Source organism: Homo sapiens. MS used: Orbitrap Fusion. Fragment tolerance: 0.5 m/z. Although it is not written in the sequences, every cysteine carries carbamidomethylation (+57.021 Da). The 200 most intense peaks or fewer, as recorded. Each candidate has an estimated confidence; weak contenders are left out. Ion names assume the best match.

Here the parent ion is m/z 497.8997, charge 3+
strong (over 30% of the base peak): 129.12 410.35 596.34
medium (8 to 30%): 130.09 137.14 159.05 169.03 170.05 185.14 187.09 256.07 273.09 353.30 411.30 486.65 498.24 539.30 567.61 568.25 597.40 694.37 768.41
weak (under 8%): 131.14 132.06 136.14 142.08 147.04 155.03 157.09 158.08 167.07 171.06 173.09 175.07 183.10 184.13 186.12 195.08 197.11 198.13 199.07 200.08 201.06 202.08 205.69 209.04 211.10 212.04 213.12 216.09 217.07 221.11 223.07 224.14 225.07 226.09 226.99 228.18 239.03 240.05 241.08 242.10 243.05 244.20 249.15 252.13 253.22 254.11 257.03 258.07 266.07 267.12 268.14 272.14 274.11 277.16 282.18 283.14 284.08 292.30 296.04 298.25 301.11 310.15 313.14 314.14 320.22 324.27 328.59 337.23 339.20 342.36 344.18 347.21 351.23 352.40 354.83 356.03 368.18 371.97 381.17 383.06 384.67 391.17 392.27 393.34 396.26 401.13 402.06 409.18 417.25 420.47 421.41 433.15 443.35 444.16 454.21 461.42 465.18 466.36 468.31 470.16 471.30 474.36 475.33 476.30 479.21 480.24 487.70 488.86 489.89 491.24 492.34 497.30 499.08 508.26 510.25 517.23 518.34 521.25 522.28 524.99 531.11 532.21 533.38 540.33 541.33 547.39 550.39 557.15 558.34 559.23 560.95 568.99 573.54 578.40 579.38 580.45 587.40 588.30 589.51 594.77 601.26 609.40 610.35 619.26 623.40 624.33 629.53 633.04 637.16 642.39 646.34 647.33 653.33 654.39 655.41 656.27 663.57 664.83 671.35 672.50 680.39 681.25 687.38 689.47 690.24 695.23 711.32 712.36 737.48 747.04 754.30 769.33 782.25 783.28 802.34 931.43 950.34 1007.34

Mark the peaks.
* 185.14 = y1
* 410.35 = y4
* 539.30 = y5
* 353.30 = y6^2
* 567.61 = y10^2
* 596.34 = y11^2
* 301.11 = b2
* 273.09 = a2
* 159.05 = Imm-W
* 411.30 = y4 iso1
* 540.33 = y5 iso1

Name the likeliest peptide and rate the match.
NWGGQEDR[Label:13C(6)15N(4)]EPAGR[Label:13C(6)15N(4)]
How sure: confident, 99%

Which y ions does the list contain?
y1, y4, y5, y6, y10 and y11.